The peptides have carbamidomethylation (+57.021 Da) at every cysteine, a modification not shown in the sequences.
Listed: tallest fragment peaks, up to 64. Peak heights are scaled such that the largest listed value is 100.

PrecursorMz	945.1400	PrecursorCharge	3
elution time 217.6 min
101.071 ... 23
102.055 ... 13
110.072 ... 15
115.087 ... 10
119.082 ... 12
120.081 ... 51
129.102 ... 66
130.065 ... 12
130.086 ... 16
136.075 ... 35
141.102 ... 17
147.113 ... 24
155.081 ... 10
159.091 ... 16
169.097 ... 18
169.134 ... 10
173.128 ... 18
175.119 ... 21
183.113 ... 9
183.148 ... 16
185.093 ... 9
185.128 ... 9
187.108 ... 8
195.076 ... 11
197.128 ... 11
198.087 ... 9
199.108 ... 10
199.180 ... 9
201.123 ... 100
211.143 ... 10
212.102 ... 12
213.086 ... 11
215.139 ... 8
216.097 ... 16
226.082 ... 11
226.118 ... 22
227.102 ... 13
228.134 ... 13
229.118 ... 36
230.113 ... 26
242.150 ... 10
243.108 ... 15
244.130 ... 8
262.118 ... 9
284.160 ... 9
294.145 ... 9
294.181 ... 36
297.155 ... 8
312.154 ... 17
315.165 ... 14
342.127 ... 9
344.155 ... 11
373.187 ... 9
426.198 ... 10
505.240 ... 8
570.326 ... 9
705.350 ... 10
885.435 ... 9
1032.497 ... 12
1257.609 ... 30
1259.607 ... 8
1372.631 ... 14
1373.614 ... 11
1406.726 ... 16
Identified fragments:
ion	m/z
y1	147.113
y2	294.181
y4	570.326
y7	885.435
y8	1032.497
y10	1257.609
y11	1372.631
b2	229.118
y1-H2O	129.102
y1-NH3	130.086
b3-H2O	312.154
a2	201.123
internal NTV-H2O	297.155
internal NTV	315.165
internal TQN	344.155
internal PQF	373.187
internal NFKD	505.240
immonium Q	101.071
immonium E	102.055
immonium F	120.081
immonium Y	136.075
First choice: DLTQNTVVSINFKDPQFAEDYIFK as its M+1 isotope
Reliability: 45%
Could also be: DLTQN[+0.9840]TVVSINFKDPQFAEDYIFK (prob. 20%); DLTQNTVVSIN[+0.9840]FKDPQFAEDYIFK (prob. 15%); DLTQ[+0.9840]NTVVSINFKDPQFAEDYIFK (prob. 10%)
Source protein: 5'-3' exoribonuclease 2 (XRN2, Q9H0D6) | Location: 744-767 | Precursor neutral mass: 2832.398 Da (M+1 peak)

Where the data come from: The specimen is from Homo sapiens. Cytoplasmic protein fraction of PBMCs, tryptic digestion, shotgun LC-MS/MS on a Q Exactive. Recorded for this sample: material: peripheral blood mononuclear cells; treatment: inflammatory stimulation; extract: cytoplasmic protein fraction; method: Q Exactive, shotgun LC-MS/MS. Protein digestion was performed with trypsin. Tandem mass spectra were obtained by HCD.